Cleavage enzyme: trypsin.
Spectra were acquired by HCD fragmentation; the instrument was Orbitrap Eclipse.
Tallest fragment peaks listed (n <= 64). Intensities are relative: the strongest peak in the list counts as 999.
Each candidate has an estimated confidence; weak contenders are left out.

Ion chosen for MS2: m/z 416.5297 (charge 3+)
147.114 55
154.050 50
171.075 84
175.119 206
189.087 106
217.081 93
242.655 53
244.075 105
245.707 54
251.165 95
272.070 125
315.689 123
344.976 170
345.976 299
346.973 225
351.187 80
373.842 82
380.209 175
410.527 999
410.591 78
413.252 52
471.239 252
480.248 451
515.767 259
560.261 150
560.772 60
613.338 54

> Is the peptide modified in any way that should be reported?
Yes. The peptide carries the following: carbamidomethylation on C2.

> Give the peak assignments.
precursor-H2O(3+) = 410.527, y8(2+) = 480.248, y8-H2O(2+) = 471.239, y1 = 175.119, y6(2+) = 380.209, y9(2+) = 560.261, b2-NH3 = 272.070, y5(2+) = 315.689, y4(2+) = 251.165, y9(3+) = 373.842, y5-NH3 = 613.338, y4-NH3(2+) = 242.655

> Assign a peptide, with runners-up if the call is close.
  QC(+57.02)EAEEAVRR, 99%